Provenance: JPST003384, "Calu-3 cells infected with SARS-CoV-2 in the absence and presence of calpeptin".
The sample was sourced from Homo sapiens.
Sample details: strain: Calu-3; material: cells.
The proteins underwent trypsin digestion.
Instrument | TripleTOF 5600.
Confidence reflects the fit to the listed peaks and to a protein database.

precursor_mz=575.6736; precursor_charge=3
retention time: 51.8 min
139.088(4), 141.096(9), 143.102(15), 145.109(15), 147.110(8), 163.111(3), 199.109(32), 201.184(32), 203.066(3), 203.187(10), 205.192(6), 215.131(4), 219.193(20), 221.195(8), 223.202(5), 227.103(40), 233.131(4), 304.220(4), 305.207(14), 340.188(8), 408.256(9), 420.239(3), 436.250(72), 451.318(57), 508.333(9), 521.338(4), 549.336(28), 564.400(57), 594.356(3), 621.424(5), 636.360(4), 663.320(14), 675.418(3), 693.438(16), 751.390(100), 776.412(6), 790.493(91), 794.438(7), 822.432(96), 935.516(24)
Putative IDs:
1. [iTRAQ8plex]-MISDAIPELK[iTRAQ8plex]: secure, 99%
Molecular formula: C63[13C]14H133N17[15N]2O22S
Mass error: -0.8 ppm
Protein match: Malate dehydrogenase, mitochondrial (MDH2, P40926)
Taxon: Homo sapiens
Measured neutral mass: 1723.999 Da
Annotation:
139.088(4) (?), 141.096(9) (?), 143.102(15) (?), 145.109(15) (?), 147.110(8) (?), 163.111(3) (?), 199.109(32) (PE-28 internal), 201.184(32) (?), 203.066(3) (SD internal), 203.187(10) (?), 205.192(6) (?), 215.131(4) (?), 219.193(20) (?), 221.195(8) (?), 223.202(5) (?), 227.103(40) (PE internal), 233.131(4) (?), 304.220(4) (?), 305.207(14) (?), 340.188(8) (?), 408.256(9) (a1), 420.239(3) (?), 436.250(72) (b1), 451.318(57) (y1), 508.333(9) (?), 521.338(4) (a2), 549.336(28) (b2), 564.400(57) (y2), 594.356(3) (?), 621.424(5) (?), 636.360(4) (b3), 663.320(14) (?), 675.418(3) (?), 693.438(16) (y3), 751.390(100) (b4), 776.412(6) (?), 790.493(91) (y4), 794.438(7) (a5), 822.432(96) (b5), 935.516(24) (b6)